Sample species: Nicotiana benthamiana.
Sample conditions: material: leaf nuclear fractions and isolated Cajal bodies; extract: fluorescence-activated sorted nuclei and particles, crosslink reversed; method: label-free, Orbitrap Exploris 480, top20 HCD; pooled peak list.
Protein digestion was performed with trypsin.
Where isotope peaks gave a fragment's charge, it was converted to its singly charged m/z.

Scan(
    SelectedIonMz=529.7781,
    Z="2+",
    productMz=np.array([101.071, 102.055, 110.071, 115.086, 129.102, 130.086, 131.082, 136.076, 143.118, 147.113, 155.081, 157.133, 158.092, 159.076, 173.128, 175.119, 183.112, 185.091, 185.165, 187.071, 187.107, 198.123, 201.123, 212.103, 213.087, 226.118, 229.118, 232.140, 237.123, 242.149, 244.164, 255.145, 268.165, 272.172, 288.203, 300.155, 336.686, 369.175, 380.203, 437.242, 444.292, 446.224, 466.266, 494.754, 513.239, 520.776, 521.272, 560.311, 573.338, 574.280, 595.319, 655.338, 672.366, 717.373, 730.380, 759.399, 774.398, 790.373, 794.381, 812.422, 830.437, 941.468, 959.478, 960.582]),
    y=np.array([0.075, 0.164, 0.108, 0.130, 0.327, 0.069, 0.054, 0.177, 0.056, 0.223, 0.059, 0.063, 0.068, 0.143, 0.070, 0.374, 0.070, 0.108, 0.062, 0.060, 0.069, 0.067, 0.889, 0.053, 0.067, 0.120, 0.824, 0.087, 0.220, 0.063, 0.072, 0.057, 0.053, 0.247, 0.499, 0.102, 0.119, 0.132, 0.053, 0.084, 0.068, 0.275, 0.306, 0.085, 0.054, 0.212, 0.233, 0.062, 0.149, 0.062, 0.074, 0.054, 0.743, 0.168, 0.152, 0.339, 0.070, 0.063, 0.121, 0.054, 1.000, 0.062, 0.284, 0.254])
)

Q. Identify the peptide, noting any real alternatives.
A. VEASPNSNLK
Confidence in the match: confident, 99%

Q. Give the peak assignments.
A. 830.437 -> y_8 | 201.123 -> a_2 | 229.118 -> b_2 | 672.366 -> y_6 | 759.399 -> y_7 | 129.102 -> y_1-H2O | 959.478 -> y_9 | 147.113 -> y_1 | 520.776 -> p-H2O^2 | 102.055 -> imm. E | 159.076 -> int. AS | 369.175 -> b_4-H2O | 336.686 -> y_6^2 | 185.091 -> int. SP | 300.155 -> b_3 | 130.086 -> y_1-NH3 | 941.468 -> y_9-H2O | 812.422 -> y_8-H2O | 655.338 -> y_6-NH3 | 131.082 -> int. AS-CO | 380.203 -> y_7^2 | 212.103 -> int. PN

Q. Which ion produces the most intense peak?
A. Identity of m/z 830.437: y_8 - the last 8 residues (ASPNSNLK), charge 1+.